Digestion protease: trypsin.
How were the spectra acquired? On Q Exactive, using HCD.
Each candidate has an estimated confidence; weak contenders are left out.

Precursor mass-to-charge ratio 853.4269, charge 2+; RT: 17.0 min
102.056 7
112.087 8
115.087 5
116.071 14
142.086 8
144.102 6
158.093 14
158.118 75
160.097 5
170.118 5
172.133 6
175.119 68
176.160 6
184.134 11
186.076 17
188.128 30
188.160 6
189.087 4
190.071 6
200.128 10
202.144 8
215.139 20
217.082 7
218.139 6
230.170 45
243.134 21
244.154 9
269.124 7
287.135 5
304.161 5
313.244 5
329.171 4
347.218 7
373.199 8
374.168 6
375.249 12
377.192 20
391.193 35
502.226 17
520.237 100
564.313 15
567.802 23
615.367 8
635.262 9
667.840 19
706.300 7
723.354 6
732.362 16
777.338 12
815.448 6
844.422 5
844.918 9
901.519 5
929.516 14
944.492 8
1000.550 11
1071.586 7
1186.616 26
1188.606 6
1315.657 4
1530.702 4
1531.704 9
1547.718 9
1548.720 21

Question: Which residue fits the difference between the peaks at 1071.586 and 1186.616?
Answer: For a gap of 115.030, the match is aspartate (D), with residue mass 115.027.

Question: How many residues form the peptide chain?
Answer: 13 residues.

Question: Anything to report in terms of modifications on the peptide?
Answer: Yes. Reportable: a TMT 6/10/11-plex tag on K6.

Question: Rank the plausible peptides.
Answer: LEEAEK[+229.1629]AADESER, 0.99

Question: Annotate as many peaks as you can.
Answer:
102.056 → immonium E
112.087 → immonium R-NH3
158.093 → y1-NH3
175.119 → y1
189.087 → internal ES-CO
215.139 → a2
217.082 → internal ES
230.170 → whole tag
243.134 → b2
287.135 → y2-NH3
304.161 → y2
374.168 → y3-NH3
391.193 → y3
502.226 → y4-H2O
520.237 → y4
567.802 → y8²⁺
615.367 → internal K[+229.1629]AAD
635.262 → y5
667.840 → y10²⁺
706.300 → y6
723.354 → y11-H2O²⁺
732.362 → y11²⁺
777.338 → y7
844.422 → prec-H2O²⁺
844.918 → prec-NH3²⁺
901.519 → a6
929.516 → b6
1000.550 → b7
1071.586 → b8
1186.616 → b9
1315.657 → b10

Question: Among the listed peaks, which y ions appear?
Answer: y1, y2, y3, y4, y5, y6, y7, y8, y10 and y11.

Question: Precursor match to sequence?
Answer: From the calculated m/z, 853.4257, an error of +1.4 ppm follows.

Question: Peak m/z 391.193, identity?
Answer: m/z 391.193 corresponds to y3, i.e. the last 3 residues (SER), charge 1+.